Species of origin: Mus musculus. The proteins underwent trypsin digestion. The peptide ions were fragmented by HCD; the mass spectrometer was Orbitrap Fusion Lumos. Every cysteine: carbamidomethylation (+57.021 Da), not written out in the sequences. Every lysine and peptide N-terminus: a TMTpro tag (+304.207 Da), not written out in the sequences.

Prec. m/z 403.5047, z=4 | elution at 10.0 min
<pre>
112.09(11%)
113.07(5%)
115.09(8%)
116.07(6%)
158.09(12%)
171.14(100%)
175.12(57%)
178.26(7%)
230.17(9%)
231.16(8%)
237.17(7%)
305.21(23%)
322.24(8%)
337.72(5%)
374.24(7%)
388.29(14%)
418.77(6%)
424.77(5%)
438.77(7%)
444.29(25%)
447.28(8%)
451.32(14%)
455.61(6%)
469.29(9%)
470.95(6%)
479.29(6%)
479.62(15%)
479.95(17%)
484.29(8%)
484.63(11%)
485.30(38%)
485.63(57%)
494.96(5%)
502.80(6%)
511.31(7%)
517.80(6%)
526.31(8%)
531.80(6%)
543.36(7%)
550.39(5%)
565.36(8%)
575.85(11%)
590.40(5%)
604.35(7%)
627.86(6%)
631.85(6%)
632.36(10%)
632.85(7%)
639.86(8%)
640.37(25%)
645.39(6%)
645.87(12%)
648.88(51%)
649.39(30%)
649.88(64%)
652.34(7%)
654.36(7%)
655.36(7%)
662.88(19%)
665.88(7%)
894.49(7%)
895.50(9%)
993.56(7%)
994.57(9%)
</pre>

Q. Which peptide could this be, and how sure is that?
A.
- RVNTTQKR: 0.99

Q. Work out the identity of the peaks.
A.
175.12,y(1)
305.21,whole tag
158.09,y(1)-NH3
112.09,imm(R-NH3)
575.85,y(7)++
469.29,y(5)++
526.31,y(6)++
231.16,b(1)++
543.36,b(2)-NH3
438.77,b(5)++
517.80,y(6)-NH3++
418.77,y(4)++
502.80,b(6)++
590.40,y(2)-NH3
337.72,b(3)++

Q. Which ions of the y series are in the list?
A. y1, y4, y5, y6 and y7.

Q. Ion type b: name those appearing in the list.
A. b1, b3, b5 and b6.

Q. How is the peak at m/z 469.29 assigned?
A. You are looking at y(5)++ at m/z 469.29, which corresponds to the last 5 residues (TTQKR), charge 2+.